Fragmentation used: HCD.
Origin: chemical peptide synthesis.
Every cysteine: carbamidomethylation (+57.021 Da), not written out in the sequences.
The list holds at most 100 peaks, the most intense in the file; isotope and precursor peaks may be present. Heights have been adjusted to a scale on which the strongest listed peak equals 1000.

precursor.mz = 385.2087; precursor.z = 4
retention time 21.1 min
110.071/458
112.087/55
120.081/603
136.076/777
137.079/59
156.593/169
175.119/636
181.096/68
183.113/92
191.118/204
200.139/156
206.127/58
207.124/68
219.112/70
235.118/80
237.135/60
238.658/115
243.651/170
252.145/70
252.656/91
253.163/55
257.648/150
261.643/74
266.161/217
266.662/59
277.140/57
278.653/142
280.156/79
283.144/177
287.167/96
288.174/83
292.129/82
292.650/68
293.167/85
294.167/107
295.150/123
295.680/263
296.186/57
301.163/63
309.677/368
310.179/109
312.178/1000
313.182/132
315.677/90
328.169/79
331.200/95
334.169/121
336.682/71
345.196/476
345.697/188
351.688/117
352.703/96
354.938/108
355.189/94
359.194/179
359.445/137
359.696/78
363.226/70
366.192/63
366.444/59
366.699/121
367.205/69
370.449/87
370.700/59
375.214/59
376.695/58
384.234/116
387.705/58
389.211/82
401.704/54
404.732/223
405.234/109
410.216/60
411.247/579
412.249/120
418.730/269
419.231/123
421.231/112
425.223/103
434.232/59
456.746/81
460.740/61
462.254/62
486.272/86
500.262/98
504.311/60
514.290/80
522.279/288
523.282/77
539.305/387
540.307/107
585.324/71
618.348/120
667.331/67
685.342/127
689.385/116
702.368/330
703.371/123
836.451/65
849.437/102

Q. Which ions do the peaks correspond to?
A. y1 175.119, y2 312.178, y2(2+) 156.593, y3 411.247, y3(2+) 206.127, y4 539.305, y5 702.368, y5(2+) 351.688, y6 849.437, y6(2+) 425.223, y7(2+) 460.740, b5 618.348, b5(2+) 309.677, b6 689.385, b6(2+) 345.196, b7 836.451, b7(2+) 418.730, b8(2+) 500.262, y2-H2O 294.167, y2-NH3 295.150, y4-NH3 522.279, y4-NH3(2+) 261.643, y5-NH3 685.342, b5-NH3(2+) 301.163, b6-NH3(2+) 336.682, b7-NH3(2+) 410.216, a2 200.139, internal-AF-CO 191.118, internal-PH-CO 207.124, internal-AF 219.112, internal-PH 235.118, internal-VH 237.135, internal-YQ 292.129, internal-RPHA 462.254, immonium H 110.071, immonium R-NH3 112.087, immonium F 120.081, immonium Y 136.076, immonium Y+i 137.079, b5(2+)+i 310.179, y2+i 313.182, b6(2+)+i 345.697, y3+i 412.249, b7(2+)+i 419.231, y4-NH3+i 523.282, y4+i 540.307, y5+i 703.371

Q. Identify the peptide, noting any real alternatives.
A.
* NLRPHAFYQVHR [99%]

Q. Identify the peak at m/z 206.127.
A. The ion y3(2+) accounts for m/z 206.127: the last 3 residues (VHR), charge 2+.

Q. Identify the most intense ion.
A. That's y2 at m/z 312.178, in other words the last 2 residues (HR), charge 1+.

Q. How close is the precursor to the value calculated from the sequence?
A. Computed m/z 385.2088, giving -0.3 ppm error.